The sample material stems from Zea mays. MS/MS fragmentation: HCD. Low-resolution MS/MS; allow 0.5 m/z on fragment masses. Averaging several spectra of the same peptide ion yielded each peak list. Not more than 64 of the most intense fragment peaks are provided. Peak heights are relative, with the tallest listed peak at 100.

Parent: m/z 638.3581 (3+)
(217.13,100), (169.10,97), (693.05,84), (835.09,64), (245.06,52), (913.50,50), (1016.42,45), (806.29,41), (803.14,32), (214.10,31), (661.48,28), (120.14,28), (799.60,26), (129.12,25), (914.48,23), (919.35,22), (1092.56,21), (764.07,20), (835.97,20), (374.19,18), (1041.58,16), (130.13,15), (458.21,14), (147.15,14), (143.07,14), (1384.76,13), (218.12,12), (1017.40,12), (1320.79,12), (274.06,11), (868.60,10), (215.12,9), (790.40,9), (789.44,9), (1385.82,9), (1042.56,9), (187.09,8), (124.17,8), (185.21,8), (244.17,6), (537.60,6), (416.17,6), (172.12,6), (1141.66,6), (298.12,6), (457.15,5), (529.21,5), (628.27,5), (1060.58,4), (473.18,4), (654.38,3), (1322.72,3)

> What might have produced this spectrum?
IMAAAAPM(+15.99)VKPVTLELGGK
ID confidence: confident

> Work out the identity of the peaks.
129.12	y1-H2O
147.15	y1
187.09	y2-NH3
217.13	a2
244.17	y3-NH3
245.06	b2
298.12	b3-H2O
374.19	y4
457.15	y9++
458.21	b5
529.21	b6
693.05	y13++
764.07	y15++
790.40	y16-H2O++
799.60	y16++
835.09	y17++
913.50	y9
914.48	y9 M+1
1041.58	y10
1042.56	y10 M+1
1384.76	y13
1385.82	y13 M+1

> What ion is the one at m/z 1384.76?
The signal at m/z 1384.76 is annotated y13: the last 13 residues (PMVKPVTLELGGK), charge 1+.

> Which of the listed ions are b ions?
b2, b5 and b6.